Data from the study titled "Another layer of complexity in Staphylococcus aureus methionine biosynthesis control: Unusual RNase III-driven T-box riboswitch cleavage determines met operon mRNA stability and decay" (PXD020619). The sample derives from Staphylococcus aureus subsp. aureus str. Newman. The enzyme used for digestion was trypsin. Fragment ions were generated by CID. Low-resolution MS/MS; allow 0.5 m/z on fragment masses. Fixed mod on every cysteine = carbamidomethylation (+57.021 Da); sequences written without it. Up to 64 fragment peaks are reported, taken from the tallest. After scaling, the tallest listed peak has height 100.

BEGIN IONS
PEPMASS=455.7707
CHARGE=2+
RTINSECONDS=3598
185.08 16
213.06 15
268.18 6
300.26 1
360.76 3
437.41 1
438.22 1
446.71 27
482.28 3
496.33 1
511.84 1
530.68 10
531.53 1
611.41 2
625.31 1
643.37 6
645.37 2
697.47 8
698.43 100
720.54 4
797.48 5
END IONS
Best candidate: IVSDLDLK(+8) (confident)
Formula: C34[13C]6H71N7[15N]2O14 | Precursor mass error: +0.7 ppm | Explained intensity: 83% | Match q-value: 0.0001 | Taxon: Staphylococcus aureus | Observed mass: 909.527 Da
Peaks accounted for: 698.43 [y6] | 446.71 [precursor-H2O^2] | 185.08 [a2] | 213.06 [b2] | 643.37 [b6] | 268.18 [y2] | 797.48 [y7] | 625.31 [b6-H2O] | 300.26 [b3]